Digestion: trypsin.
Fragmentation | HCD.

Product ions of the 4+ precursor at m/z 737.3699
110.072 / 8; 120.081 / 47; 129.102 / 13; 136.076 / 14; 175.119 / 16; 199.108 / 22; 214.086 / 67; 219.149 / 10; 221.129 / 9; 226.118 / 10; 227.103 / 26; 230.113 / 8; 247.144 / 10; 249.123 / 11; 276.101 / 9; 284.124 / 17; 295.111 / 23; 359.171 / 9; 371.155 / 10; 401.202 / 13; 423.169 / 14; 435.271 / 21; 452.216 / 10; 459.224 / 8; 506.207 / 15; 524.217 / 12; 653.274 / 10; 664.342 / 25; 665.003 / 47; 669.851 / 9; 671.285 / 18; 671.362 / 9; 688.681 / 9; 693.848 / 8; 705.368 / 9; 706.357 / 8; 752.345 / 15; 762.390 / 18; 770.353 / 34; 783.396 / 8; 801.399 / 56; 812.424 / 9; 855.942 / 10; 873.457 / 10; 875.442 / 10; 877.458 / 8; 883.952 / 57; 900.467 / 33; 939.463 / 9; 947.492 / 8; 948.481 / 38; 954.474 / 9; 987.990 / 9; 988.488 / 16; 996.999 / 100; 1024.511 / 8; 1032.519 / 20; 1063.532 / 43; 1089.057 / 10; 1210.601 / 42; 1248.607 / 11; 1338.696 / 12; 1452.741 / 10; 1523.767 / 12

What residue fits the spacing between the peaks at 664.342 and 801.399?
The spacing comes out at 137.057. That corresponds to histidine (H), residue mass 137.059.

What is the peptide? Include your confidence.
FM(ox)QTFVLAPEGSVANKFYVHNDIFR
Probability correct: 99%

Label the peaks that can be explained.
175.119 -> y1 | 435.271 -> y3 | 664.342 -> y5 | 801.399 -> y6 | 401.202 -> y6^2+ | 900.467 -> y7 | 1063.532 -> y8 | 1210.601 -> y9 | 1338.696 -> y10 | 669.851 -> y10^2+ | 1452.741 -> y11 | 1523.767 -> y12 | 762.390 -> y12^2+ | 883.952 -> y15^2+ | 948.481 -> y16^2+ | 996.999 -> y17^2+ | 665.003 -> y17^3+ | 1032.519 -> y18^2+ | 688.681 -> y18^3+ | 1089.057 -> y19^2+ | 295.111 -> b2 | 423.169 -> b3 | 524.217 -> b4 | 671.285 -> b5 | 770.353 -> b6 | 954.474 -> b8 | 783.396 -> y6-H2O | 875.442 -> y15-NH3^2+ | 939.463 -> y16-H2O^2+ | 987.990 -> y17-H2O^2+ | 988.488 -> y17-NH3^2+ | 359.171 -> b3-CH4SO | 506.207 -> b4-H2O | 653.274 -> b5-H2O | 706.357 -> b6-CH4SO | 752.345 -> b6-H2O | 199.108 -> int(PE-CO) | 219.149 -> int(FV-CO) | 221.129 -> int(TF-CO) | 227.103 -> int(PE) | 230.113 -> int(QT) | 247.144 -> int(FV) | 249.123 -> int(TF) | 276.101 -> int(M(ox)Q) | 284.124 -> int(PEG) | 371.155 -> int(PEGS) | 110.072 -> immonium H | 120.081 -> immonium F | 136.076 -> immonium Y